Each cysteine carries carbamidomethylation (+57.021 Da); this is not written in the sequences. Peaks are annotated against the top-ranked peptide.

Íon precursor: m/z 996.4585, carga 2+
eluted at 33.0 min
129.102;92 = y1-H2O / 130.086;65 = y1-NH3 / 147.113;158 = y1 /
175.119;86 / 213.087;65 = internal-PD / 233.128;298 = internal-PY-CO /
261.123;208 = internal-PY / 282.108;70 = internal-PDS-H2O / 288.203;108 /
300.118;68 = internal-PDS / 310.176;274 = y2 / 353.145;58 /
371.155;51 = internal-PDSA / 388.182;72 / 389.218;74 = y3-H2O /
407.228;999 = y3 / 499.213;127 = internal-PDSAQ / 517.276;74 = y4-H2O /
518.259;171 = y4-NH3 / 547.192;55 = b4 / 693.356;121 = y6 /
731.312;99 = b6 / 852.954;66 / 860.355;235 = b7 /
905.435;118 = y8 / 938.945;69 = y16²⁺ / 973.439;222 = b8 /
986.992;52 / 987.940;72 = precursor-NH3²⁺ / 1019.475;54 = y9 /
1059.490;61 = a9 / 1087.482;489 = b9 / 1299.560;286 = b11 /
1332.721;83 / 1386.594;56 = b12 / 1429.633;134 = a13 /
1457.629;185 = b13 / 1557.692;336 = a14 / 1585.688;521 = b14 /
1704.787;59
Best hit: DCDRAIEINPDSAQPYK (secure)
PTMs: only the fixed ones
Formula: C83H130N24O31S
Monoisotopic mass: 1990.9055 Da
Mass error: -1.5 ppm
Intensity explained: 91%
Precursor neutral mass: 1990.902 Da
Residues whose order the peaks leave open: C2-R4, A5-I6, P10-D11

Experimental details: The specimen is from Homo sapiens. Conditions of this sample: clinical group: histologically normal; time: fetal; material: heart; extract: basic reversed-phase peptide fractionation; method: basic reversed-phase fractionation, LTQ Orbitrap Elite; fraction: 07. Protein digestion was performed with trypsin. Precursor fragmentation: HCD.